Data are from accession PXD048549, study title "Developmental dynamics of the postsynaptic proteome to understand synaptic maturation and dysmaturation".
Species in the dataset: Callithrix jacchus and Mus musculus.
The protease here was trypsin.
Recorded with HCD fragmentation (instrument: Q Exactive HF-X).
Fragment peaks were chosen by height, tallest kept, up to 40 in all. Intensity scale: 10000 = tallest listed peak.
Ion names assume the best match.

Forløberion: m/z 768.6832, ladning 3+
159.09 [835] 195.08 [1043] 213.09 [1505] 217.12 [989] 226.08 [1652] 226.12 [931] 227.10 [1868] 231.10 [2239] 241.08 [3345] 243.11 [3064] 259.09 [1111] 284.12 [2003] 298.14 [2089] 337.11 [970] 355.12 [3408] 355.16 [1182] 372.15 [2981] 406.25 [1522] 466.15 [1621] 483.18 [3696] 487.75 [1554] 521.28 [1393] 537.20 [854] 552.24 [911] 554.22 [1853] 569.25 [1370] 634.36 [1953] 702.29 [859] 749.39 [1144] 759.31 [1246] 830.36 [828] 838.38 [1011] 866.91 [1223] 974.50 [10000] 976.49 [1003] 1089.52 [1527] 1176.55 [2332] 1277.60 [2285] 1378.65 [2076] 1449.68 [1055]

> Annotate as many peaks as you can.
213.09 is internal DP | 226.12 is internal PQ | 227.10 is internal PE | 231.10 is a2 | 241.08 is b2-18 | 243.11 is internal NQ | 259.09 is b2 | 284.12 is internal GPE | 298.14 is internal PEA | 355.12 is b3-18 | 355.16 is internal AGPE | 372.15 is internal ENQ | 406.25 is y3 | 483.18 is b4-18 | 487.75 is y8^2 | 521.28 is y4 | 554.22 is b5-18 | 569.25 is internal PQDLD | 634.36 is y5 | 749.39 is y6 | 838.38 is y15^2 | 866.91 is y16^2 | 974.50 is y8 | 1089.52 is y9 | 1176.55 is y10 | 1277.60 is y11 | 1378.65 is y12 | 1449.68 is y13

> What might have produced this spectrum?
EENQAGPEATTSDPQDLDMKK
Certainty: 99%

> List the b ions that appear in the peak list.
b2.

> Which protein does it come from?
Paralemmin-1 (PALM, U3B7V4, Callithrix jacchus), residues 350 to 370.

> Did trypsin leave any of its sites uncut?
1, on the C-terminal side of K20.

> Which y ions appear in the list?
y3, y4, y5, y6, y8, y9, y10, y11, y12, y13, y15 and y16.